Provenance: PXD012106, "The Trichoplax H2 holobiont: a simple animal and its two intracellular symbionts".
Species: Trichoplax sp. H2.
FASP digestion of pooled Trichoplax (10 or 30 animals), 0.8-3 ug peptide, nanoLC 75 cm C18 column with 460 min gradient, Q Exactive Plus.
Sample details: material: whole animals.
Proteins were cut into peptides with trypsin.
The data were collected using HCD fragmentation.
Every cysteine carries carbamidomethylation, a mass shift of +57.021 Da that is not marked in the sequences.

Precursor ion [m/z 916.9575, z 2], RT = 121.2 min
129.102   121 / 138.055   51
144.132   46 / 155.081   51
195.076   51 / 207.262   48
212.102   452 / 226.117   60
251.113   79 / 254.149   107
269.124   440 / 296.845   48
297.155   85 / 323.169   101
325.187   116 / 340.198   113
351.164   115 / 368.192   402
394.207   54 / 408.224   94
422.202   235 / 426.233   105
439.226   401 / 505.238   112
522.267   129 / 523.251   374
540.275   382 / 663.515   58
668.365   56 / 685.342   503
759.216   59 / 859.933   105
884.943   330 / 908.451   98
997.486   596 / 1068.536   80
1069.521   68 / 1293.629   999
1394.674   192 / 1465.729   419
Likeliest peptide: NPGVATPQAPSQPGPVCR [99%]
Modifications: only the fixed ones
Formula: C77H125N25O25S
Error: +0.3 ppm
Intensity explained: 85%
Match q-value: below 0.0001
Observed mass: 1831.900 Da
Residues the ladder does not order: P7-Q8, P10-Q12, P13-R18
Fragment ions: [(155.081, "PG internal"), (195.076, "b2-NH3"), (212.102, "b2"), (226.117, "PQ internal"), (251.113, "b3-H2O"), (254.149, "PGV internal"), (269.124, "b3"), (297.155, "PQA internal"), (325.187, "PGVA internal"), (340.198, "a4"), (351.164, "b4-NH3"), (368.192, "b4"), (394.207, "PQAP internal"), (422.202, "b5-NH3"), (426.233, "PGVAT internal"), (439.226, "b5"), (522.267, "b6-H2O"), (523.251, "b6-NH3"), (540.275, "b6"), (685.342, "y6"), (859.933, "y17++"), (908.451, "precursor-NH3++"), (997.486, "y9"), (1068.536, "y10"), (1293.629, "y12"), (1394.674, "y13"), (1465.729, "y14")]